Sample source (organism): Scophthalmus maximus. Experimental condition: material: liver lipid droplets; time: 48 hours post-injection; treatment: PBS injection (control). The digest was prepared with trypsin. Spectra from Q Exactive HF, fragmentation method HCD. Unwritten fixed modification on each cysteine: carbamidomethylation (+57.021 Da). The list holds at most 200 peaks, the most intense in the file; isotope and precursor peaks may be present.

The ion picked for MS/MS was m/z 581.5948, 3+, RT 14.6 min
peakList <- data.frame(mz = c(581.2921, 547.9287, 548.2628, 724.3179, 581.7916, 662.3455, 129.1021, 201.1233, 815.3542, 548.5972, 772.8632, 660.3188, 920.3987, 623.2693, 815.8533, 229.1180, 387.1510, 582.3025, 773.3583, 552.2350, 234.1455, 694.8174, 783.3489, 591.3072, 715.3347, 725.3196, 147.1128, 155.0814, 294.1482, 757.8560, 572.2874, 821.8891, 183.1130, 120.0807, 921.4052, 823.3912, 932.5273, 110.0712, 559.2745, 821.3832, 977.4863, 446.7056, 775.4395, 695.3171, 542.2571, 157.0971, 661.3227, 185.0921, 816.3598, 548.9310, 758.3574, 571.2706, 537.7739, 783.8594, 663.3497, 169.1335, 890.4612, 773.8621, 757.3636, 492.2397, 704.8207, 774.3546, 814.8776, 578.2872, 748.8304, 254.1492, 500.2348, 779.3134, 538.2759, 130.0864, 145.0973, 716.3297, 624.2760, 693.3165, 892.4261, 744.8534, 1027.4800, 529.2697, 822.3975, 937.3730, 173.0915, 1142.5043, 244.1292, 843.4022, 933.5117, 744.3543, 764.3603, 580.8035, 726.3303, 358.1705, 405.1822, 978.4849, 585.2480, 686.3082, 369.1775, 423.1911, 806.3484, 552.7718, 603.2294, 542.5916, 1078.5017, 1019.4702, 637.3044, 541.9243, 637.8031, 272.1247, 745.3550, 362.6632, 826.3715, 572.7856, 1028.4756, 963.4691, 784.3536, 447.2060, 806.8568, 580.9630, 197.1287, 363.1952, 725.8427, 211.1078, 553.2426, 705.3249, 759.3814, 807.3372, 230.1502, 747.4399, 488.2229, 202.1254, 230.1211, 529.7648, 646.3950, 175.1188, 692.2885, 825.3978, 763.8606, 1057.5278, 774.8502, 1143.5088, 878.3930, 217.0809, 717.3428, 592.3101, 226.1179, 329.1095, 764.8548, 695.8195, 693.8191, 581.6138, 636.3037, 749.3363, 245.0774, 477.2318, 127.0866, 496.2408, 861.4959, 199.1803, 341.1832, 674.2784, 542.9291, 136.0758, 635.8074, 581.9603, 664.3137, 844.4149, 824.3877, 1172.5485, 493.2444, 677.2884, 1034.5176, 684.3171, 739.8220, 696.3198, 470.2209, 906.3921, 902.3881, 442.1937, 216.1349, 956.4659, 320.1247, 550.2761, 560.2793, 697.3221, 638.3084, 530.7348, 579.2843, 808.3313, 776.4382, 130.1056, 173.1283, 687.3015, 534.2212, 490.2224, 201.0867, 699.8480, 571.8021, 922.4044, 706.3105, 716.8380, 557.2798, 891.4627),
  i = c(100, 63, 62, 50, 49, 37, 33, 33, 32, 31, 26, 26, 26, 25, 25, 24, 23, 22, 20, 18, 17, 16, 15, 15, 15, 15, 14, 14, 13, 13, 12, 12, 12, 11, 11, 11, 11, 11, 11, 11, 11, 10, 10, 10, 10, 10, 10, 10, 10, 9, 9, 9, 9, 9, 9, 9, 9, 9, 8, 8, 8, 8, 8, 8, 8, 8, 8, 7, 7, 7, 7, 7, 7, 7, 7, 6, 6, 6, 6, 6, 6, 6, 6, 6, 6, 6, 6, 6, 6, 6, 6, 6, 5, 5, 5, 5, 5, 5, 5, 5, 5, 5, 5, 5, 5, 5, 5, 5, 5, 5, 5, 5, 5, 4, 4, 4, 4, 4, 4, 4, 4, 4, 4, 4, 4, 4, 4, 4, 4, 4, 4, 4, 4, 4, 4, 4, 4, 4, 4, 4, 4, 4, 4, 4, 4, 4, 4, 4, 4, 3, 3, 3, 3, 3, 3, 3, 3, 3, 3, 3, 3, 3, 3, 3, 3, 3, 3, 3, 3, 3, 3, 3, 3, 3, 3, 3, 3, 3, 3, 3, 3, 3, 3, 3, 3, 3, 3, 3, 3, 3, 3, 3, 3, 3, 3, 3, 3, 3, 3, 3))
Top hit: IDEDKDGFVTAEEM[+15.9949]K 0.90
Mods: oxidation on M14; Chemical formula: C73H115N17O30S; Precursor error: -5.2 ppm; Explained intensity: 31%; Backbone bonds with an ion: 13 of 14; Taxon: Scophthalmus maximus; Observed mass: 1741.763 Da; Stretches of unproven order: G7-F8
Annotated peaks: 724.3179 = y6, 129.1021 = y1-H2O, 201.1233 = a2, 815.3542 = y14 2+, 660.3188 = y6-CH4SO, 920.3987 = b8, 623.2693 = y5, 815.8533 = y14 2+ isotope, 229.1180 = b2, 552.2350 = y4, 783.3489 = y14-CH4SO 2+, 725.3196 = y6 isotope, 147.1128 = y1, 294.1482 = y2, 120.0807 = imm F, 921.4052 = b8 isotope, 823.3912 = y7, 559.2745 = y5-CH4SO, 661.3227 = y6-CH4SO isotope, 816.3598 = y14 2+ 2nd isotope, 748.8304 = y13-H2O 2+, 130.0864 = y1-NH3, 624.2760 = y5 isotope, 693.3165 = y12 2+, 1027.4800 = y9, 1142.5043 = y10, 405.1822 = y3-H2O, 423.1911 = y3, 1078.5017 = y10-CH4SO, 1019.4702 = b9, 362.6632 = y6 2+, 1028.4756 = y9 isotope, 211.1078 = b2-H2O, 553.2426 = y4 isotope, 230.1502 = y2-CH4SO, 202.1254 = a2 isotope, 230.1211 = b2 isotope, 1143.5088 = y10 isotope, 693.8191 = y12 2+ isotope, 636.3037 = y11 2+ isotope, 749.3363 = y13-H2O 2+ isotope, 635.8074 = y11 2+, 824.3877 = y7 isotope, 684.3171 = y12-H2O 2+, 902.3881 = b8-H2O, 320.1247 = internal-DGF, 560.2793 = y5-CH4SO isotope, 130.1056 = y1-H2O isotope, 534.2212 = y4-H2O, 922.4044 = b8 2nd isotope, 706.3105 = y6-H2O
Likely also present: VPGVDTDTLQHTNESK (3+), giving 197.1287 = b2, 234.1455 = y2, 254.1492 = b3, 477.2318 = y4, 715.3347 = y6, 1057.5278 = y9, 1172.5485 = y10